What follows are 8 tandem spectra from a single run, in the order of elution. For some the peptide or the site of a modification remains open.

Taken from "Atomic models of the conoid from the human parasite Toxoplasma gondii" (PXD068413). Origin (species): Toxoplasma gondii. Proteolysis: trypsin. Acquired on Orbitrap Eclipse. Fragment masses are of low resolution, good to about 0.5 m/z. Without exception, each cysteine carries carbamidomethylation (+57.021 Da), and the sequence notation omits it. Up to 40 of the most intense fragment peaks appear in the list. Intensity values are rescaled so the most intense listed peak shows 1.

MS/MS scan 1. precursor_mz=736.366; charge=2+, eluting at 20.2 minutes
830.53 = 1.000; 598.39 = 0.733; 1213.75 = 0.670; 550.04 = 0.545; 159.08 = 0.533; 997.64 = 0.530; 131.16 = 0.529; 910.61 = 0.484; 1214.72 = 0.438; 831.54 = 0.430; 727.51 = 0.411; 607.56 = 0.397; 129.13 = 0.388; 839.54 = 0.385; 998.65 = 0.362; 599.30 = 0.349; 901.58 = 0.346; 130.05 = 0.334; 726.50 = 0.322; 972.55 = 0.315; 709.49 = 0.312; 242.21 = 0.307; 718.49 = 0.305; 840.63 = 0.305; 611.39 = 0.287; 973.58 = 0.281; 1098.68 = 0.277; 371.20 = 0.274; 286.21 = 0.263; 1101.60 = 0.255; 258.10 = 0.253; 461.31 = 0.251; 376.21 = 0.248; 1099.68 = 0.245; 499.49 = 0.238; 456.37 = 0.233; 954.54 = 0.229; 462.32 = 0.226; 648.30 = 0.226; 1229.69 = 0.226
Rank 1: SAVDTSALQHEGGAK selected as M+1
Confidence: high, 99%
Fragment matches: 598.39 [y6], 1213.75 [y12], 550.04 [y11^2+], 159.08 [b2], 997.64 [y10], 131.16 [a2], 910.61 [y9], 1214.72 [y12 iso1], 607.56 [y12^2+], 129.13 [y1-18], 839.54 [y8], 998.65 [y10 iso1], 599.30 [y6 iso1], 726.50 [y7], 1098.68 [y11], 461.31 [y5], 1099.68 [y11 iso1], 499.49 [y10^2+], 456.37 [b5-18]

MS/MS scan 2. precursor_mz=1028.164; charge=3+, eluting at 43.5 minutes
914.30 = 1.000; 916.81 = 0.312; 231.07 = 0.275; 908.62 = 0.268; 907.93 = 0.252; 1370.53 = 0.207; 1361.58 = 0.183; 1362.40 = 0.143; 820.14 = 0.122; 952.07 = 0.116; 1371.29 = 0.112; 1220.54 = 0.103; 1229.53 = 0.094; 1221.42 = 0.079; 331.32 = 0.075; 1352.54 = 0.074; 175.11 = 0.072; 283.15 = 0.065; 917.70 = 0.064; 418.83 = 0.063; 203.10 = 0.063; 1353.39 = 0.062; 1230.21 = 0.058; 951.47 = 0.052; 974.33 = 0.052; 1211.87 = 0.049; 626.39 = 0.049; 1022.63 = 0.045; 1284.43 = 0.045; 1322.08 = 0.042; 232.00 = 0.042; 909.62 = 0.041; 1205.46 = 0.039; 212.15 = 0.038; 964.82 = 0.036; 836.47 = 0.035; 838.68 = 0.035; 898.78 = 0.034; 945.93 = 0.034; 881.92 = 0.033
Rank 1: TEIPGGAPASGVVN(deam)GRPQNTLNDESSSDRR
Confidence: low, 50%
Alternative assignments: TEIPGGAPASGVVNGRPQNTLN(deam)DESSSDRR - very low, 20%; TEIPGGAPASGVVNGRPQN(deam)TLNDESSSDRR - very low, 5%
The fragments leave the site open.
Fragment matches (best match): 916.81 [y16^2+], 231.07 [b2], 1370.53 [y27^2+], 1361.58 [y27-18^2+ or y27-17^2+], 820.14 [y23^3+], 1220.54 [y23-18^2+ or y23-17^2+], 1229.53 [y23^2+], 331.32 [y2], 175.11 [y1], 418.83 [y7^2+], 203.10 [a2], 951.47 [y8], 974.33 [y17^2+], 626.39 [b7]

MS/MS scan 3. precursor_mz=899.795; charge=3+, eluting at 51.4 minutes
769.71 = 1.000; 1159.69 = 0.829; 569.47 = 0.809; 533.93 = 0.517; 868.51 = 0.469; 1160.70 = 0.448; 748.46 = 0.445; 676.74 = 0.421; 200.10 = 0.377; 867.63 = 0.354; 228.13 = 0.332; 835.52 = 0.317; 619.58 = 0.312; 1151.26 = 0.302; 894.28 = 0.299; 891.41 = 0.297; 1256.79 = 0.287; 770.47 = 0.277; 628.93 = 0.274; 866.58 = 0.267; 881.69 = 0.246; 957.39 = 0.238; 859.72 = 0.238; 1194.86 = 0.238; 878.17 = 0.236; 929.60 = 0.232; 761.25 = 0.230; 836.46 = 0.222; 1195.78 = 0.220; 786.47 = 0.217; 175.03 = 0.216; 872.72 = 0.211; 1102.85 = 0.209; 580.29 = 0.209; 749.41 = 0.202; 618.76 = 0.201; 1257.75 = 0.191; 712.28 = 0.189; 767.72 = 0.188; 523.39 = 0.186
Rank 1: RLPFVGTSAHAVDADPGGLSPGAPNHR selected as M+1
Confidence: fairly high, 90%
Fragment matches: 769.71 [b15^2+], 1159.69 [y12], 569.47 [b11^2+], 533.93 [b10^2+], 1160.70 [y12 iso1], 748.46 [y7], 676.74 [b13^2+ or y21^3+], 835.52 [y8], 628.93 [y13-18^2+], 929.60 [b9], 175.03 [y1], 580.29 [y12^2+], 749.41 [y7 iso1], 712.28 [b14^2+], 523.39 [y4]

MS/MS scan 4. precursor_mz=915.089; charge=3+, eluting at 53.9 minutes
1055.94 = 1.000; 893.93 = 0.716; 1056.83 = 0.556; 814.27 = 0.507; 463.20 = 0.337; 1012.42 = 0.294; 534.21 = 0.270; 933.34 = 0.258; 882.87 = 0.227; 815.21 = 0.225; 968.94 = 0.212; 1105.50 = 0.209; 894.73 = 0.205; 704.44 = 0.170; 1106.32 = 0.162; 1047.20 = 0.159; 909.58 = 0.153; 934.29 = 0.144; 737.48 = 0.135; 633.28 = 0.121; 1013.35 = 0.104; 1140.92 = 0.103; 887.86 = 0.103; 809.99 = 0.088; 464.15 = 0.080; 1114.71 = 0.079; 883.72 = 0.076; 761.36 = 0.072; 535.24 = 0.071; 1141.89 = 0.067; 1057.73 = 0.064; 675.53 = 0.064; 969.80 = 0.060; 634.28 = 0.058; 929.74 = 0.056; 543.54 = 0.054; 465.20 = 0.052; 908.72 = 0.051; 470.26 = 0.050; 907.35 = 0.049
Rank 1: CGDMAVSSATHPESIDRPAVAETVSR
Confidence: fairly high, 90%
Fragment matches: 1055.94 [y20^2+], 814.27 [y15^2+], 1012.42 [y19^2+], 933.34 [y17^2+], 882.87 [y16^2+], 968.94 [y18^2+], 1105.50 [y21^2+], 1140.92 [y22^2+], 761.36 [y7], 929.74 [y9], 543.54 [y10^2+]

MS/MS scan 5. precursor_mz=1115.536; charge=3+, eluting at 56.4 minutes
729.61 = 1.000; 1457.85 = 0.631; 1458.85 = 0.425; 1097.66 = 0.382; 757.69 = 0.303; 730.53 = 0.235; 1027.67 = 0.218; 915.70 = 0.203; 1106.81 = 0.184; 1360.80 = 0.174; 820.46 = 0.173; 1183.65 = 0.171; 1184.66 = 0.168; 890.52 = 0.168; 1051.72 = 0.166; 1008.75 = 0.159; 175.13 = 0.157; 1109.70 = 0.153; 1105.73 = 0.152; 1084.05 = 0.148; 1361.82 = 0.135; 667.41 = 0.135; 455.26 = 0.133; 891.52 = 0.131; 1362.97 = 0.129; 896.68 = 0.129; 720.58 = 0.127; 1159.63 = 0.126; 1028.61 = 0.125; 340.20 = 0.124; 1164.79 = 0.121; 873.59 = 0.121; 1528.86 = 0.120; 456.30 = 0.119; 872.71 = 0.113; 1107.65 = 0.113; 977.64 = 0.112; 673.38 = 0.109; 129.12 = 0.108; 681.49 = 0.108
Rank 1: GQEKDDFPLEDTAVQAAAPPSAGASPSASSADKK selected as M+1
Confidence: fairly high, 90%
Fragment matches: 1457.85 [y16], 1458.85 [y16 iso1], 1360.80 [y15], 820.46 [b7], 890.52 [y9], 1105.73 [y12], 1361.82 [y15 iso1], 1159.63 [b10], 873.59 [y9-17], 1528.86 [y17], 977.64 [y10], 673.38 [b6]

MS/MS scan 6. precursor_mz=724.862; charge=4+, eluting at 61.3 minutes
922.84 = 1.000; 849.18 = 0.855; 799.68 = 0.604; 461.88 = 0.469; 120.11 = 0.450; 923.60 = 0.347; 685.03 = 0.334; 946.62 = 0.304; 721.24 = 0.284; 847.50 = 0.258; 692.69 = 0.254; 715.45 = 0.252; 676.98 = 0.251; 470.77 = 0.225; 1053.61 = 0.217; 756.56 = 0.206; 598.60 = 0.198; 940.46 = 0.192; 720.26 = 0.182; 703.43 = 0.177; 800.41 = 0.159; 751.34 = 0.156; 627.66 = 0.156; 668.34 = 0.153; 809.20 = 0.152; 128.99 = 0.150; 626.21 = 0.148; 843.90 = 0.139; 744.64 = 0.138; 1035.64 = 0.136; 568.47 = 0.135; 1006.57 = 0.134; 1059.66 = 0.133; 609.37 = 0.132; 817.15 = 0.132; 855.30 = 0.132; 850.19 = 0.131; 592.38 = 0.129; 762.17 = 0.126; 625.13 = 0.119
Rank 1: DHLSSQANSLFVSAAN(deam)GHLVTQSQGQAK
Confidence: fairly high, 85%
Fragment matches: 922.84 [y18^2+], 849.18 [y17^2+], 799.68 [y16^2+], 120.11 [immonium F], 685.03 [y13^2+], 946.62 [y9], 847.50 [y8], 470.77 [b9^2+], 1053.61 [b10], 940.46 [b9], 627.66 [y12^2+], 668.34 [b6], 1035.64 [b10-18], 1059.66 [y10]

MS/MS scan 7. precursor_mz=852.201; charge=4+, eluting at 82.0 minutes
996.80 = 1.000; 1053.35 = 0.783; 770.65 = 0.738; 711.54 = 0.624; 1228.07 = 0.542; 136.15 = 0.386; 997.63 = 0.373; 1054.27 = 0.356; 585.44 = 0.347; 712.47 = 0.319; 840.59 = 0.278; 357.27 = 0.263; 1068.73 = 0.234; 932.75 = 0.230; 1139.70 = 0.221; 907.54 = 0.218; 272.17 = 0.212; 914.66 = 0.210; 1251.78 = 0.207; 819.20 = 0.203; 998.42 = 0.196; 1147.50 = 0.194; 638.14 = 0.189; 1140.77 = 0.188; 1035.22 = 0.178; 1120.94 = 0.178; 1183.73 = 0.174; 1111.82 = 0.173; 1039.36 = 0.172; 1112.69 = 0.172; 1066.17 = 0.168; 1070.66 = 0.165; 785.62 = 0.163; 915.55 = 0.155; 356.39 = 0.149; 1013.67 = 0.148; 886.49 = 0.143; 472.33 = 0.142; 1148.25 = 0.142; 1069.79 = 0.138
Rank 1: KYDSVSQVYIPEKLQCEPQVVETVITVPR selected as M+1
Confidence: fairly high, 90%
Fragment matches: 136.15 [immonium Y], 585.44 [y5], 907.54 [b8], 272.17 [y2], 914.66 [y8], 1147.50 [b19^2+], 1183.73 [b10], 1111.82 [y19^2+], 1070.66 [b9], 785.62 [y7], 915.55 [y8 iso1], 1013.67 [y9], 472.33 [y4]

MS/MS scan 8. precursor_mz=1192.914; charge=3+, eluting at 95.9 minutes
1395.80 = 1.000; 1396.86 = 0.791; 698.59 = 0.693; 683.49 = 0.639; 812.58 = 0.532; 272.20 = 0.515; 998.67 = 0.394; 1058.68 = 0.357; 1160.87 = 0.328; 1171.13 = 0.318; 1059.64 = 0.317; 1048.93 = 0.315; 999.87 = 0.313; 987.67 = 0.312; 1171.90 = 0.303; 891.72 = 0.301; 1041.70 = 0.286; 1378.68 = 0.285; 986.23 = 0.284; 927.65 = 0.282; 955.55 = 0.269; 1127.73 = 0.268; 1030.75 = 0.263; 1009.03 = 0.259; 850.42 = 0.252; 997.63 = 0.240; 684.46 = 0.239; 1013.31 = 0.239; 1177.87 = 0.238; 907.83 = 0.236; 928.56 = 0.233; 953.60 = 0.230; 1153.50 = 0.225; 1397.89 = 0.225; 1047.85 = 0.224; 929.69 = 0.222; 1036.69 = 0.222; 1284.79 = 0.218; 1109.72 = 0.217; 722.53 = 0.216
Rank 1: SALLPEKSEPTFAAFEDAFEPGNEADEPAQVLR selected as M+1
Confidence: fairly high, 90%
Fragment matches: 1395.80 [y13], 1396.86 [y13 iso1], 698.59 [y13^2+], 683.49 [y6], 812.58 [y7], 272.20 [b3], 998.67 [y9], 1378.68 [y13-17], 927.65 [y8 or a9], 955.55 [b9], 1127.73 [y10], 684.46 [y6 iso1], 1109.72 [y10-18], 722.53 [b7-17]